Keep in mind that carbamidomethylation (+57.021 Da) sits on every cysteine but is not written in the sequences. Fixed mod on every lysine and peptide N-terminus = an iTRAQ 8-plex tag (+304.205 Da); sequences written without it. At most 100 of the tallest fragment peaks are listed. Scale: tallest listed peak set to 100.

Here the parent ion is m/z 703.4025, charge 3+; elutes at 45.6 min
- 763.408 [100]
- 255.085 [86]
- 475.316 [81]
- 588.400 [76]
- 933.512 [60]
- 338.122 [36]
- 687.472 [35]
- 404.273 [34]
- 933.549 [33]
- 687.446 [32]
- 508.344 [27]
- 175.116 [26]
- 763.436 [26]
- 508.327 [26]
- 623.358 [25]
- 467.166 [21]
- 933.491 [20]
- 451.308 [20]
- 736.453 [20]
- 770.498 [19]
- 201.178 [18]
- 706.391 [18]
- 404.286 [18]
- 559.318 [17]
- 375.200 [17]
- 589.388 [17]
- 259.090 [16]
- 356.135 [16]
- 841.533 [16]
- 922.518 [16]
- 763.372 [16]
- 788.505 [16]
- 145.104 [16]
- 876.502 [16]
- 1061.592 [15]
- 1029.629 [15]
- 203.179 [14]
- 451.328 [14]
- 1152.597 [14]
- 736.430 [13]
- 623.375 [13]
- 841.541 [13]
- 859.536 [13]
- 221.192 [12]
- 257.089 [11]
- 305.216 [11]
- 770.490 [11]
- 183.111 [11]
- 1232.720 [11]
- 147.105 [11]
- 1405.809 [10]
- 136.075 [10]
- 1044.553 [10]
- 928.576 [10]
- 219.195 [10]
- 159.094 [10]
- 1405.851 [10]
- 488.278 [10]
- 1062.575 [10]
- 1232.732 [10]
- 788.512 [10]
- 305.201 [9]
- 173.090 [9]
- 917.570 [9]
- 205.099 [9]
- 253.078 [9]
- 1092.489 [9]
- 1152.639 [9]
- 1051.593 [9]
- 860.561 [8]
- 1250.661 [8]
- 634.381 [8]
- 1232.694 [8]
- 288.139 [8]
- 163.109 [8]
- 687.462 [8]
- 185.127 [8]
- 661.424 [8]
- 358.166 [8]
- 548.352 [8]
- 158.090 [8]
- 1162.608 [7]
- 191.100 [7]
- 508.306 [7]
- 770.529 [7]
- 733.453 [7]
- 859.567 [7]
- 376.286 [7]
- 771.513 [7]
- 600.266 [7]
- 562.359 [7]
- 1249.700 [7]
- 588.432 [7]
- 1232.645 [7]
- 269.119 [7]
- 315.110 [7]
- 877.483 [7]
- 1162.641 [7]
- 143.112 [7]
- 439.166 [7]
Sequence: VAIVTASTQGIGFAIAER, 0.99
PTMs: only the fixed ones
Chemical formula: C87[13C]7H158N25[15N]O28
Bonds covered: 16 of 17
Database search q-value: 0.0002
Precursor neutral mass: 2107.186 Da
Order not fixed by the main ion series: A16-E17
Fragment ions:
  763.408 y(7)
  475.316 b(2)
  588.400 b(3)
  933.512 y(9)
  687.472 b(4)
  175.116 y(1)
  770.498 b(5)-18
  706.391 y(6)
  404.286 b(1)
  559.318 y(5)
  375.200 y(3)
  876.502 y(8)
  1061.592 y(10)
  1029.629 b(8)-18
  841.541 b(6)-18
  1232.720 b(10)
  1044.553 y(10)-17
  928.576 b(7)-18
  488.278 y(4)
  788.512 b(5)
  358.166 y(3)-17
  158.090 y(1)-17
  1162.608 y(11)
  859.567 b(6)
  376.286 a(1)
  1232.645 y(12)-17

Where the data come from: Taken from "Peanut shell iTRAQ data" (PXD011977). The origin of the sample is Arachis hypogaea. Experimental condition: run type: fraction series; material: shell; extract: high-pH reversed-phase peptide fraction; itraq channels: mixed treatment conditions. Peptides were generated by digestion with trypsin. Instrument used: TripleTOF 5600.